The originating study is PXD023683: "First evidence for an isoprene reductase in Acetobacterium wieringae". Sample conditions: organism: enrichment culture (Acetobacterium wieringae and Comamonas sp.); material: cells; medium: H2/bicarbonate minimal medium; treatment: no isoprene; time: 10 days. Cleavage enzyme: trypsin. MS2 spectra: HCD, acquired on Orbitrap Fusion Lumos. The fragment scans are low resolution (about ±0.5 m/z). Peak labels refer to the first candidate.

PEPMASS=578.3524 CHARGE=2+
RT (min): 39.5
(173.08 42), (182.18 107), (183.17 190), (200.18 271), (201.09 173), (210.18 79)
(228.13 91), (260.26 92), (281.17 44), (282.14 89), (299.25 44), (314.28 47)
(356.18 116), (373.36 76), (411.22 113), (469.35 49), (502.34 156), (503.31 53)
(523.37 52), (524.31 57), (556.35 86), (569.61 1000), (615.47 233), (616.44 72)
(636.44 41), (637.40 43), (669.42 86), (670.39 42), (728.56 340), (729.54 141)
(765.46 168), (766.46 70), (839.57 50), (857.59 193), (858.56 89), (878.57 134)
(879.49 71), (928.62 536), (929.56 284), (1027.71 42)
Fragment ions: 260.26 (y2); 373.36 (y3); 502.34 (y4); 615.47 (y5); 728.56 (y6); 857.59 (y7); 928.62 (y8); 1027.71 (y9); 228.13 (b2); 299.25 (b3); 839.57 (y7-H2O); 210.18 (b2-H2O); 281.17 (b3-H2O); 282.14 (b3-NH3); 411.22 (b4-NH3); 523.37 (b5-H2O); 524.31 (b5-NH3); 636.44 (b6-H2O); 637.40 (b6-NH3); 765.46 (b7-H2O); 878.57 (b8-H2O); 200.18 (a2); 569.61 (prec-H2O^2); 503.31 (y4 isotope); 616.44 (y5 isotope); 729.54 (y6 isotope); 858.56 (y7 isotope); 929.56 (y8 isotope)
Putative peptide: QVAELIELIK
ID confidence: very strong
Error: -0.7 ppm | Intensity explained: 81% | Precursor neutral mass: 1154.690 Da